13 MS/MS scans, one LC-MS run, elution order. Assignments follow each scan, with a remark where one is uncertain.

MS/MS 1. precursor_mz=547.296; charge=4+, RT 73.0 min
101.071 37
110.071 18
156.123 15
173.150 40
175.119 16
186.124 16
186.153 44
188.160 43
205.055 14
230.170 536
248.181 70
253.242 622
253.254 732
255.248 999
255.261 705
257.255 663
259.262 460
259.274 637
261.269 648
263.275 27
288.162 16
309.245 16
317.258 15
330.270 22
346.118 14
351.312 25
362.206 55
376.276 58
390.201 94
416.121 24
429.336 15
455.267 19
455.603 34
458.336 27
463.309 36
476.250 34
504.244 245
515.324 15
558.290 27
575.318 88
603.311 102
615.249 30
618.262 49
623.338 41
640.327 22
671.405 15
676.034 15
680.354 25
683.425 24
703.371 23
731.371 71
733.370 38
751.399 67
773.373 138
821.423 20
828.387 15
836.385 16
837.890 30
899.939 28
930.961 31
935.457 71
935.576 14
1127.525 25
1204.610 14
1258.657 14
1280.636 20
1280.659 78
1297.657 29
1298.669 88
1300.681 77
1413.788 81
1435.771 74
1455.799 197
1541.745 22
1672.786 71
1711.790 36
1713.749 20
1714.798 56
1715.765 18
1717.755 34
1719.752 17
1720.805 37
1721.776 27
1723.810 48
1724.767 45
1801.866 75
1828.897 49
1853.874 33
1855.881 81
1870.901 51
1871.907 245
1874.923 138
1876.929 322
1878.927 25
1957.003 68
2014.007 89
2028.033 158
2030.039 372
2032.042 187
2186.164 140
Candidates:
* [TMT6plex]-C[Carbamidomethyl]NVQPIK[TMT6plex]DQC[Carbamidomethyl]SK[TMT6plex] plus a sodium ion in place of a proton (+21.982 Da), site not determined (40%)
Explained peaks: Q immonium at 101.07; tag ion at 230.17; a1 at 362.21; y1 at 376.28; b1 at 390.20; y2 at 463.31; a2 at 476.25; b2 at 504.24; a3 at 575.32; b3 at 603.31; y3 at 623.34; a4 at 703.37; b4 at 731.37; y4 at 751.40; b8 at 1435.77; y8 at 1455.80; precursor at 2186.16

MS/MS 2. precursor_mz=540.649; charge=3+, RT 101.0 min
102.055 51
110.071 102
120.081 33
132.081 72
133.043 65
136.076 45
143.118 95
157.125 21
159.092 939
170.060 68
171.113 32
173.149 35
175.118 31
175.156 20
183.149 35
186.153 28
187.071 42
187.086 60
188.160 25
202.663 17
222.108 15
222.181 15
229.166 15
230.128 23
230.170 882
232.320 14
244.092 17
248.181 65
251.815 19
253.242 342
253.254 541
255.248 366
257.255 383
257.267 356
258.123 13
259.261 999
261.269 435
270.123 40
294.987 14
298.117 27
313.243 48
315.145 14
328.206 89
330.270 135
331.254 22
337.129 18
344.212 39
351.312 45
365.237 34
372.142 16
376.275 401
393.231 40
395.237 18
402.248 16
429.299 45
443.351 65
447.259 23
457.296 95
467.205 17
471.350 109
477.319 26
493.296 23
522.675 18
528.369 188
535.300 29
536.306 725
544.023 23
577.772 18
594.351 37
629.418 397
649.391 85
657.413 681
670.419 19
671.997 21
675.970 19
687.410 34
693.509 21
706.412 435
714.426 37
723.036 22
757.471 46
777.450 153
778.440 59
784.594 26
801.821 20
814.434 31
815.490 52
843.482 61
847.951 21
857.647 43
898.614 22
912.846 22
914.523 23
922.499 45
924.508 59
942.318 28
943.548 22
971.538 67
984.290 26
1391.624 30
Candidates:
* K[TMT6plex]LGEWAGLC[Carbamidomethyl]K[TMT6plex] (98%)
PTMs: a TMT 6/10/11-plex tag on K1, carbamidomethylation on C9 and a TMT 6/10/11-plex tag on K10
Explained peaks: E immonium at 102.06; C(cam) immonium at 133.04; W immonium at 159.09; tag ion at 230.17; internal WAG at 315.15; a1 at 330.27; y1 at 376.28; a2 at 443.35; b2 at 471.35; b3 at 528.37; y2 at 536.31; a4 at 629.42; y3 at 649.39; b4 at 657.41; y4 at 706.41; y5 at 777.45; b6 at 914.52

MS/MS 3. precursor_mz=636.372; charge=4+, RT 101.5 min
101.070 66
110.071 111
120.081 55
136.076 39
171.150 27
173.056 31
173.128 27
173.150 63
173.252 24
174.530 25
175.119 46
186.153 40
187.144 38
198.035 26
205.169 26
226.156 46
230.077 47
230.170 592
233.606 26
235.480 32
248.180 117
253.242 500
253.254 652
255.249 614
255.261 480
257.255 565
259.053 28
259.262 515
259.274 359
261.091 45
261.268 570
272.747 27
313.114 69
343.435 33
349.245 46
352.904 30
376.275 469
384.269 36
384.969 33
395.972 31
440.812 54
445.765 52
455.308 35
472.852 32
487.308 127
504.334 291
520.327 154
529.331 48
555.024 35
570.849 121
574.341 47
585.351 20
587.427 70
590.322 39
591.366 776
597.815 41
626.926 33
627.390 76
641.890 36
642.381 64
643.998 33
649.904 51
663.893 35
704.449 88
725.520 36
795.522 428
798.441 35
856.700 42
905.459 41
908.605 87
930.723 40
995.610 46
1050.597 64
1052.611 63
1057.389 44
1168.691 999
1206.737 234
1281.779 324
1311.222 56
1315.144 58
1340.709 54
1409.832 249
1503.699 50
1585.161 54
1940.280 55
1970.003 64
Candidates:
* [TMT6plex]-K[TMT6plex]AHIMEIQVN[Deamidated]GGTISQK[TMT6plex] (90%)
PTMs: a TMT 6/10/11-plex tag on the N-terminus, a TMT 6/10/11-plex tag on K1, deamidation on N10 and a TMT 6/10/11-plex tag on K17
Explained peaks: Q immonium at 101.07; H immonium at 110.07; internal N[Deamidated]GG at 230.08; tag ion at 230.17; y1 at 376.28; y2-NH3 at 487.31; y2 at 504.33; b5++ at 520.33; y3-NH3 at 574.34; b1 at 587.43; y3 at 591.37; y4 at 704.45; b3 at 795.52; b4 at 908.61; b6 at 1168.69; b7 at 1281.78; b8 at 1409.83

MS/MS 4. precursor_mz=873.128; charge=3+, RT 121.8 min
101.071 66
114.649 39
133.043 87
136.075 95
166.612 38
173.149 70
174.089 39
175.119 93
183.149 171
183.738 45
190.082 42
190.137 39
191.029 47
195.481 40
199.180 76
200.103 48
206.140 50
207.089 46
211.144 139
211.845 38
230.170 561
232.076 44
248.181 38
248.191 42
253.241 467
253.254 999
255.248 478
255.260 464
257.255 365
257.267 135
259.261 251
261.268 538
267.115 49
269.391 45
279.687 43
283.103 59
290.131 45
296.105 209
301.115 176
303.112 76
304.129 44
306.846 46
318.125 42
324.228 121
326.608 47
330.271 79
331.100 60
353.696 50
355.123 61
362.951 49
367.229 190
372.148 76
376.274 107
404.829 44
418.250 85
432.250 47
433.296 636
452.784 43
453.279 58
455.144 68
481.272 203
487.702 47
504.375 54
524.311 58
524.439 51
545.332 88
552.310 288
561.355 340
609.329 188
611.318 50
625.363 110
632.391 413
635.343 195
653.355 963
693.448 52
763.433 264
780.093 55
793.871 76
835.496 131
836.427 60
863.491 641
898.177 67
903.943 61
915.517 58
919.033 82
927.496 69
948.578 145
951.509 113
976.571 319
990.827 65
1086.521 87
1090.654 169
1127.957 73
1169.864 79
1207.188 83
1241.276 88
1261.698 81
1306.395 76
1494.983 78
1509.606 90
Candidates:
* [TMT6plex]-HNATPLLLN[Deamidated]GQAAC[Carbamidomethyl]YMAQGK[TMT6plex] (90%)
PTMs: a TMT 6/10/11-plex tag on the N-terminus, deamidation on N9, carbamidomethylation on C14 and a TMT 6/10/11-plex tag on K20
Explained peaks: Q immonium at 101.07; C(cam) immonium at 133.04; Y immonium at 136.08; tag ion at 230.17; internal N[Deamidated]GQ at 301.12; internal AAC[Carbamidomethyl] at 303.11; internal PLL at 324.23; b1 at 367.23; internal N[Deamidated]GQA at 372.15; y1 at 376.27; b6++ at 432.25; y2 at 433.30; a2 at 453.28; internal C[Carbamidomethyl]YM at 455.14; b2 at 481.27; a3 at 524.31; b8++ at 545.33; b3 at 552.31; y3 at 561.36; a4 at 625.36; y4 at 632.39; b4-H2O at 635.34; b4 at 653.36; y5 at 763.43; a6 at 835.50; b6 at 863.49; a7 at 948.58; b7 at 976.57; y7 at 1086.52; b10 at 1261.70

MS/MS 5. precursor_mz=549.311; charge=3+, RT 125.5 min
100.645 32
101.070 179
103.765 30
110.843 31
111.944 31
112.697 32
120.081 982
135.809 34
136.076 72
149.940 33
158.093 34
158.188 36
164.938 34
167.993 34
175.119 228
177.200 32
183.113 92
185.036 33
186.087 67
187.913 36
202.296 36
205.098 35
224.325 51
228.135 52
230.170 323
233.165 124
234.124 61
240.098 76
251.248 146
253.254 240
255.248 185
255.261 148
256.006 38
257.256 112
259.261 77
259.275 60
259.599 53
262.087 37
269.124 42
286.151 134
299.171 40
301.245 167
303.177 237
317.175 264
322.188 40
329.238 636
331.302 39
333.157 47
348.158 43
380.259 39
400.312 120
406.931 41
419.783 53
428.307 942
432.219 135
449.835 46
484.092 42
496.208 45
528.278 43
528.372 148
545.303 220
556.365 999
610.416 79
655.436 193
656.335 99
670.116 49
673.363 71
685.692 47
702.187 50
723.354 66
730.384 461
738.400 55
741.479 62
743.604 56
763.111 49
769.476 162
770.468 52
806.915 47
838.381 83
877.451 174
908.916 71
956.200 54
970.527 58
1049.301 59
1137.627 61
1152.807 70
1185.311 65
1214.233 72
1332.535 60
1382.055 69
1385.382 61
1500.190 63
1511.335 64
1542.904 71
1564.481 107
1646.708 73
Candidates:
* [TMT6plex]-VVQVNFGQLEQR (65%)
* [TMT6plex]-VVQVNFGQIEQR (30%)
Explained peaks (top candidate): Q immonium at 101.07; F immonium at 120.08; y1-NH3 at 158.09; y1 at 175.12; internal GQ at 186.09; internal FG at 205.10; internal VQ at 228.14; tag ion at 230.17; y2-NH3 at 286.15; internal GQL at 299.17; a1 at 301.25; y2 at 303.18; b1 at 329.24; internal FGQ at 333.16; a2 at 400.31; b2 at 428.31; y3 at 432.22; y4-NH3 at 528.28; a3 at 528.37; y4 at 545.30; b3 at 556.37; b4 at 655.44; y5-NH3 at 656.34; y5 at 673.36; y6 at 730.38; a5 at 741.48; b5 at 769.48; y7 at 877.45

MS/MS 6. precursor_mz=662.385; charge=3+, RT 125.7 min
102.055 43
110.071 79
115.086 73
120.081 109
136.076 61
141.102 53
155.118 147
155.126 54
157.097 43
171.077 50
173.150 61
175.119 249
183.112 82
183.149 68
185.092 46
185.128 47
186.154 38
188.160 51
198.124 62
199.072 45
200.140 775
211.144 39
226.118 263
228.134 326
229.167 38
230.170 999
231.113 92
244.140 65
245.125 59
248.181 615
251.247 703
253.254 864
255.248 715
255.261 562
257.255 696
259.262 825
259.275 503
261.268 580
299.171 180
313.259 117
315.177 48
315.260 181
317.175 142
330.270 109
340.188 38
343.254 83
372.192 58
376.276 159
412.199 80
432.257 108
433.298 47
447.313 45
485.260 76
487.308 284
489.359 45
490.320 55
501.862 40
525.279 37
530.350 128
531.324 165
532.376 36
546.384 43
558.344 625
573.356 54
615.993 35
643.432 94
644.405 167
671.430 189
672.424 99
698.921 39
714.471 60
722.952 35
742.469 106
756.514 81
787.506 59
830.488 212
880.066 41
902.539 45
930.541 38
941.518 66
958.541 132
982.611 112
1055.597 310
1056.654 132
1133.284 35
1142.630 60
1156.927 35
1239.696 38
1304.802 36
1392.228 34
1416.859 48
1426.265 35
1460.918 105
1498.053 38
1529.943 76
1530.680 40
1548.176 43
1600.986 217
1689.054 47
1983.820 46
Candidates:
* K[TMT6plex]EALATSPQWLVGLSR (95%)
PTMs: a TMT 6/10/11-plex tag on K1
Explained peaks: E immonium at 102.06; y1 at 175.12; tag ion at 230.17; y2-H2O at 244.14; y2-NH3 at 245.13; a1 at 330.27; y4 at 432.26; b2 at 487.31; a3 at 530.35; y5 at 531.32; b3 at 558.34; a4 at 643.43; y6 at 644.41; b4 at 671.43; a5 at 714.47; b5 at 742.47; y7 at 830.49; b7 at 930.54; y8-NH3 at 941.52; y8 at 958.54; y9 at 1055.60; y10 at 1142.63

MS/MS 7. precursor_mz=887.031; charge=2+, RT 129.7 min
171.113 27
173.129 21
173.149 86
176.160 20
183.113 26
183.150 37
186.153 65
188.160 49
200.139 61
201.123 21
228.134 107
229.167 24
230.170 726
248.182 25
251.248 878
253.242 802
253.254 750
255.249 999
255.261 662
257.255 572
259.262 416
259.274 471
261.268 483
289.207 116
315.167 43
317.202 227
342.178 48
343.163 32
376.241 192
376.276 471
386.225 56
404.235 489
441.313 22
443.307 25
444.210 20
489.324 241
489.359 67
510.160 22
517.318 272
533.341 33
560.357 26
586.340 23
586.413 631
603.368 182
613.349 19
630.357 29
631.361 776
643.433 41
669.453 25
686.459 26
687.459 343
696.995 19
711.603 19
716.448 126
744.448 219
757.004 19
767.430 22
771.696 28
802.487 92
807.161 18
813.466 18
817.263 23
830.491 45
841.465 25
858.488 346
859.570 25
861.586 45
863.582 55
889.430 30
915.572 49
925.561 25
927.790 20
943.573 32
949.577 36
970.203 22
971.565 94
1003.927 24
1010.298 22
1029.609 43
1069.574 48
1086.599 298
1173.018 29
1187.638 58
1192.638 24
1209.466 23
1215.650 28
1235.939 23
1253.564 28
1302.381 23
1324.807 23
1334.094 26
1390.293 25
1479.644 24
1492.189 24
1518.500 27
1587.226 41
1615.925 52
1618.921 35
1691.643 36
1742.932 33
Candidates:
* [TMT6plex]-SSININLDTPIK[TMT6plex] (99%)
PTMs: a TMT 6/10/11-plex tag on the N-terminus and a TMT 6/10/11-plex tag on K12 | Specificity: one end was not made by the enzyme
Explained peaks: tag ion at 230.17; a1 at 289.21; internal SIN at 315.17; b1 at 317.20; internal NIN at 342.18; internal NLD at 343.16; a2 at 376.24; y1 at 376.28; b2-H2O at 386.23; b2 at 404.24; internal NLDT at 444.21; a3 at 489.32; y2 at 489.36; b3 at 517.32; y3 at 586.41; a4 at 603.37; b4-H2O at 613.35; b4 at 631.36; y4-H2O at 669.45; y4 at 687.46; a5 at 716.45; b5 at 744.45; y5 at 802.49; a6 at 830.49; b6-NH3 at 841.47; b6 at 858.49; y6 at 915.57; a7 at 943.57; b7 at 971.57; y7 at 1029.61; b8-NH3 at 1069.57; b8 at 1086.60; b9 at 1187.64

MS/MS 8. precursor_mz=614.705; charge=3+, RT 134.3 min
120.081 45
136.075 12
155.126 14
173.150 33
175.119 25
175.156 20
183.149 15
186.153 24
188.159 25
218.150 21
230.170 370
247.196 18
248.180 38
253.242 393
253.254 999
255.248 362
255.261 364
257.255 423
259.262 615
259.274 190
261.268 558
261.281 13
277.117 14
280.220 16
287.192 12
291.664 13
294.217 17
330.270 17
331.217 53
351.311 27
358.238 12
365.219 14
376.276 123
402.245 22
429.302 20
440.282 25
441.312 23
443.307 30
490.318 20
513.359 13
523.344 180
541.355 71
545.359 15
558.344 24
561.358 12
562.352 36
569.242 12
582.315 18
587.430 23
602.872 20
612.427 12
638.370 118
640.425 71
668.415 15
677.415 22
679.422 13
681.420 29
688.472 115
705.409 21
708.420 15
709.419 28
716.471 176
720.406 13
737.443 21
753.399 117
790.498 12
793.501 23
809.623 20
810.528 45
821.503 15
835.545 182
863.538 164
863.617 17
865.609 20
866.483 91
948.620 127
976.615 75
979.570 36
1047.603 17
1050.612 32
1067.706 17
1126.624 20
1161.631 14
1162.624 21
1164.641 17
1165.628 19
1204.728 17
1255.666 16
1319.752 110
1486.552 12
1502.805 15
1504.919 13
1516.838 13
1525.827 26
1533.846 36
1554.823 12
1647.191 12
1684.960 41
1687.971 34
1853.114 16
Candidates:
* [TMT6plex]-TPIVLGPLTTENK[TMT6plex] isolated at M+1 (25%)
* [TMT6plex]-TPIVLGPLTTEN[Deamidated]K[TMT6plex] (25%)
Explained peaks (top candidate): tag ion at 230.17; b1 at 331.22; y1 at 376.28; y2 at 490.32; a3 at 513.36; b3-H2O at 523.34; b3 at 541.36; a4 at 612.43; b4 at 640.43; y4 at 720.41; b6 at 810.53

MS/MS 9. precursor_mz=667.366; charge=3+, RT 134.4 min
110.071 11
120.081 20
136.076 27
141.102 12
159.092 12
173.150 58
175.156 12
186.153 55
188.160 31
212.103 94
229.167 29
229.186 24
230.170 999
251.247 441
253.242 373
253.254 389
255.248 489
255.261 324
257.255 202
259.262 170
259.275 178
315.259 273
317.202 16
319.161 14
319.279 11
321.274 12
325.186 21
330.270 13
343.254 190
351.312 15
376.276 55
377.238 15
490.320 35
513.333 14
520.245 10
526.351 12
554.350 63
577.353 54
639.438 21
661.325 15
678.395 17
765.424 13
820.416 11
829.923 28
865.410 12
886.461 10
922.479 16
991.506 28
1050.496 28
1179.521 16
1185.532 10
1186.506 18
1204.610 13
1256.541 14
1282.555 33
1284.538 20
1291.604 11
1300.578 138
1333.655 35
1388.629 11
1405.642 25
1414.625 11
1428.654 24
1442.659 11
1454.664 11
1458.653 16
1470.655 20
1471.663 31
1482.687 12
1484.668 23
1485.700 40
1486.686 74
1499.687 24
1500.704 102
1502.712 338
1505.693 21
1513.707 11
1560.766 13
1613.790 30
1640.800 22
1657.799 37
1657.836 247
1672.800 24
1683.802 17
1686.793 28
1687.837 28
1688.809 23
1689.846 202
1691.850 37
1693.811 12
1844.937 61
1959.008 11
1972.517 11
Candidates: unidentified

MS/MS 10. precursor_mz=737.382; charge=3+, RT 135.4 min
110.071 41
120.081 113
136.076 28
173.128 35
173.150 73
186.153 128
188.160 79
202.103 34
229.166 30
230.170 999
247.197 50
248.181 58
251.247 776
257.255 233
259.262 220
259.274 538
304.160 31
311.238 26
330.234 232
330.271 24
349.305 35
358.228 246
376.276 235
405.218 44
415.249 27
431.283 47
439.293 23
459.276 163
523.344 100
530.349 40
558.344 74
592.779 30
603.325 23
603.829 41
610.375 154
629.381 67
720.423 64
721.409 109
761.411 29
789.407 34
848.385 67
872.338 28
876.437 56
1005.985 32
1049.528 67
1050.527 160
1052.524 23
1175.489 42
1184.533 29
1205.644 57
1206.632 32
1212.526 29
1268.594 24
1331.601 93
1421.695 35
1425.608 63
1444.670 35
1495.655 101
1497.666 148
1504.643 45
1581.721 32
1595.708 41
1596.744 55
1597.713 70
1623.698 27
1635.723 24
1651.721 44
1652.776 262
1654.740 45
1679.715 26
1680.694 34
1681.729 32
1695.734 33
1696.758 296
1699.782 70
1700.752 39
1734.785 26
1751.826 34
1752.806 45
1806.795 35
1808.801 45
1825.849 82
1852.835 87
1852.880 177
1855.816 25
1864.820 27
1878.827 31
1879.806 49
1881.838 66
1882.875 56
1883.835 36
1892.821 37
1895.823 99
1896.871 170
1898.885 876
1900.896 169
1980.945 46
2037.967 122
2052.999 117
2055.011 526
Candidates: no reliable match

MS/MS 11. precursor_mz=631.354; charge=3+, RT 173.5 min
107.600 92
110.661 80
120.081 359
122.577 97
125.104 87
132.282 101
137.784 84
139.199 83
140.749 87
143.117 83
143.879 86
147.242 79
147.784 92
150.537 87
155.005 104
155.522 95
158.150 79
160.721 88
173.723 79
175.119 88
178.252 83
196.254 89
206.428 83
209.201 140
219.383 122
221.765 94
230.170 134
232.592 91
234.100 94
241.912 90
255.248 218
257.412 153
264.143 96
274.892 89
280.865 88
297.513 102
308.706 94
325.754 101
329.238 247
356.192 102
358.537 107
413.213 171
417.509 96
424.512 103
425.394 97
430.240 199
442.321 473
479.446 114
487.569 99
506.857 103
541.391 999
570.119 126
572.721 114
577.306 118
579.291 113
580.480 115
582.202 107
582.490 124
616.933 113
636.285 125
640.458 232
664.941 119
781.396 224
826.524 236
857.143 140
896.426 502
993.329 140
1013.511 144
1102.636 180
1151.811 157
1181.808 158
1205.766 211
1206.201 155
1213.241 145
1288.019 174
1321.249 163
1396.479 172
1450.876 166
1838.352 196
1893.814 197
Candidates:
* [TMT6plex]-VLVVADGIN[Deamidated]GFFGPTR (90%)
PTMs: a TMT 6/10/11-plex tag on the N-terminus and deamidation on N9
Explained peaks: F immonium at 120.08; y1 at 175.12; tag ion at 230.17; b1 at 329.24; y3-NH3 at 356.19; y4-NH3 at 413.21; y4 at 430.24; b2 at 442.32; b3 at 541.39; y5 at 577.31; b4 at 640.46; y7 at 781.40; b6 at 826.52; y8 at 896.43

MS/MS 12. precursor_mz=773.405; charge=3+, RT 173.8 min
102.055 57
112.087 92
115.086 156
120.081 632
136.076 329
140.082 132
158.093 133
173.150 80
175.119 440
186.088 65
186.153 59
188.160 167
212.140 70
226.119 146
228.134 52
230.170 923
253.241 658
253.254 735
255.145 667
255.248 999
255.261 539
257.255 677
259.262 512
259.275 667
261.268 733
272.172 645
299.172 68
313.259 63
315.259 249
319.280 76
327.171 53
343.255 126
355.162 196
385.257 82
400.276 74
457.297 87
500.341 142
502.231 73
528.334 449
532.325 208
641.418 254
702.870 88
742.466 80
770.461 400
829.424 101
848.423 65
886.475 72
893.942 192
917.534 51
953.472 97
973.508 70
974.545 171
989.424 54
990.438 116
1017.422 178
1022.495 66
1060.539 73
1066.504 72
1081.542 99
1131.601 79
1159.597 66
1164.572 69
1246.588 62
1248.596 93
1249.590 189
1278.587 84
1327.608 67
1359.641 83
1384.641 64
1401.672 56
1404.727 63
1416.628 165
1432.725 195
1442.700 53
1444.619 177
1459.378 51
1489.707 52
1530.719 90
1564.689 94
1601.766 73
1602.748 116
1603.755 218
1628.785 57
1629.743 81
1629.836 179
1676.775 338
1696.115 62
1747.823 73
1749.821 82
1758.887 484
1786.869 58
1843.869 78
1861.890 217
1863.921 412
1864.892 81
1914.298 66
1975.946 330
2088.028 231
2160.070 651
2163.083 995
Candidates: no reliable match

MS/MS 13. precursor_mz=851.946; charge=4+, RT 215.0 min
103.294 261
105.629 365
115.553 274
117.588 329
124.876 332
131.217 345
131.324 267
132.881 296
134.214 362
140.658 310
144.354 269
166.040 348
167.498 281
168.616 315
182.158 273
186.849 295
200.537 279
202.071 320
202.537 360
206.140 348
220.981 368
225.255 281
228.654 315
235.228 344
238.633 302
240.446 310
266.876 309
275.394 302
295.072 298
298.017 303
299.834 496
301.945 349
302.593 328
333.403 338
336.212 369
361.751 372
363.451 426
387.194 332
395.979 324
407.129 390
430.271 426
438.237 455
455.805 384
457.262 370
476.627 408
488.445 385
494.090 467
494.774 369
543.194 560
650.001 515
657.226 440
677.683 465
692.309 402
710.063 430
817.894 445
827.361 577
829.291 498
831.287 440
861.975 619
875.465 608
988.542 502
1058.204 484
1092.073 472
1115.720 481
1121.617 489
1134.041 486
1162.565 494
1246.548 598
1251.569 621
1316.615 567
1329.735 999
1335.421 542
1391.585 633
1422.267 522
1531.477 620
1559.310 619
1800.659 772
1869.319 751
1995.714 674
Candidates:
* [TMT6plex]-TN[Deamidated]ASGLTLVEIIAGINSTDAATQLQC[Carbamidomethyl]TQGAR (55%)
Explained peaks: y6 at 692.31; b7 at 875.47; b8 at 988.54; b11 at 1329.74

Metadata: The sample comes from Mytilus galloprovincialis. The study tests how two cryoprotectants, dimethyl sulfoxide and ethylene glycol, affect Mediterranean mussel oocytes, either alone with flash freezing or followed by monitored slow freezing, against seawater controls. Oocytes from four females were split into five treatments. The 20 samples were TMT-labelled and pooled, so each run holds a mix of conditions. Conditions of this sample: material: oocytes; multiplexed conditions: seawater control, DMSO 1.5 M, ethylene glycol 1.5 M, each cryoprotectant with flash freezing or monitored slow freezing; fraction: 6. Digest: trypsin. Acquisition instrument: LTQ Orbitrap Elite.